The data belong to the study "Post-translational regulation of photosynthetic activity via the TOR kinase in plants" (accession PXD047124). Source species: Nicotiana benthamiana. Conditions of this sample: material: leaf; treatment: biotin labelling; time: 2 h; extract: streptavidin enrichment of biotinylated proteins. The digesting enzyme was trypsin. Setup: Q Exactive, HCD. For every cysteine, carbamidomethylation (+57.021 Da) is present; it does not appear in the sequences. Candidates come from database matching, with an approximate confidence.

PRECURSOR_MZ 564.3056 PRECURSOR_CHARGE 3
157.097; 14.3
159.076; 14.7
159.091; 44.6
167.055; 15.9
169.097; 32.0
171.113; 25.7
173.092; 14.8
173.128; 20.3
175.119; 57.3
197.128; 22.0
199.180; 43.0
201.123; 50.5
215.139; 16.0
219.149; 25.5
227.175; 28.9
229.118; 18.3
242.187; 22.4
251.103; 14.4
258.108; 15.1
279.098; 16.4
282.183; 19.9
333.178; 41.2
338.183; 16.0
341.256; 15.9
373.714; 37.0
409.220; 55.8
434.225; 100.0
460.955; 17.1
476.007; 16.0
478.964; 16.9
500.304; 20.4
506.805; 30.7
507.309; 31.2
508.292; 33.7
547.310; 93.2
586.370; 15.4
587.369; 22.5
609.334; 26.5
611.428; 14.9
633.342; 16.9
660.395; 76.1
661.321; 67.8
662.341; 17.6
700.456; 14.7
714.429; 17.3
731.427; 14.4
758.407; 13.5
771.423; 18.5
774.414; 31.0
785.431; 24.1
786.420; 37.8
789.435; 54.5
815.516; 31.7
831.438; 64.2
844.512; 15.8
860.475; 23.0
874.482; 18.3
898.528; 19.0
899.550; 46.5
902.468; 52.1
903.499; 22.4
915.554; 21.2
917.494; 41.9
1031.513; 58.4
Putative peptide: FVREELGAELLTGEK (high)
Modifications: none
Precursor mass error: +0.7 ppm
Bond coverage: 7 of 14
Stretches of unproven order: F1-L6, G13-K15
Peak labels:
219.149	a2
258.108	int(GAE)
333.178	y3
434.225	y4
547.310	y5
660.395	y6
771.423	y7-H2O
774.414	b6
789.435	y7
831.438	b7
860.475	y8
874.482	a8
902.468	b8
917.494	y9
1031.513	b9